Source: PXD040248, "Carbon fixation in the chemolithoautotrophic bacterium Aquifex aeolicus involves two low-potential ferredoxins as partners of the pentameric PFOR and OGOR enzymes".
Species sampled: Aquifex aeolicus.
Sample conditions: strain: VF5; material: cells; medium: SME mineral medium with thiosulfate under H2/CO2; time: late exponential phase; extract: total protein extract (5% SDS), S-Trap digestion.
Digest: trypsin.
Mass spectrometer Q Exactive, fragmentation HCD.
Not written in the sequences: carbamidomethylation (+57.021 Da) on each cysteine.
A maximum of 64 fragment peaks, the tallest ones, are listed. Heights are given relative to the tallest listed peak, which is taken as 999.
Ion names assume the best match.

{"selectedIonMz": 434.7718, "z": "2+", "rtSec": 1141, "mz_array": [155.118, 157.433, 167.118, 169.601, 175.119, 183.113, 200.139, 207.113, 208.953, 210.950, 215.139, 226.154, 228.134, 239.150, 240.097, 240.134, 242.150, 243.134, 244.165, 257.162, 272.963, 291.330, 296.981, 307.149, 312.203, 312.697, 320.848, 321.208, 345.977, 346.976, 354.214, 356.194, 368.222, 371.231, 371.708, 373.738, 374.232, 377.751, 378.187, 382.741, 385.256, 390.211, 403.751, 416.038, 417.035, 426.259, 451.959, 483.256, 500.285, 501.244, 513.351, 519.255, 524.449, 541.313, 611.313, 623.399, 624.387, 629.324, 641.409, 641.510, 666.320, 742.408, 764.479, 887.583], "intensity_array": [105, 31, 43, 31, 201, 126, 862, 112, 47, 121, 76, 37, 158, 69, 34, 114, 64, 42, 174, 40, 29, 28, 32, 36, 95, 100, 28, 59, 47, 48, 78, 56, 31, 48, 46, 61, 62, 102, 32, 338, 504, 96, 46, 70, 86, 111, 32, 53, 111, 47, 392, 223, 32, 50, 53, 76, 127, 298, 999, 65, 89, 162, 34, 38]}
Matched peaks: 175.119: y1 +R; 385.256: y3 +PL; 513.351: y4 +K; 641.409: y5 +Q; 321.208: y5++; 377.751: y6++ +I; 228.134: b2 +NI; 356.194: b3 +Q; 624.387: y5-NH3; 312.697: y5-NH3++; 200.139: a2; 426.259: precursor-NH3++; 226.154: internal-KP; 257.162: internal-QK; 354.214: internal-QKP
Likeliest peptide: NIQKPLR (firm)
Mods: none | Elemental formula: C38H69N13O10 | Calculated mass: 867.5290 Da | Mass error: +0.0 ppm | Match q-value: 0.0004 | Organism: Aquifex aeolicus | Measured neutral mass: 867.529 Da | Order not shown by the fragments: P5-L6
Further peaks fit a co-eluting peptide: GALEQQPK [z=2] - 242.150: b3; 244.165: y2; 500.285: y4; 629.324: y5; 742.408: y6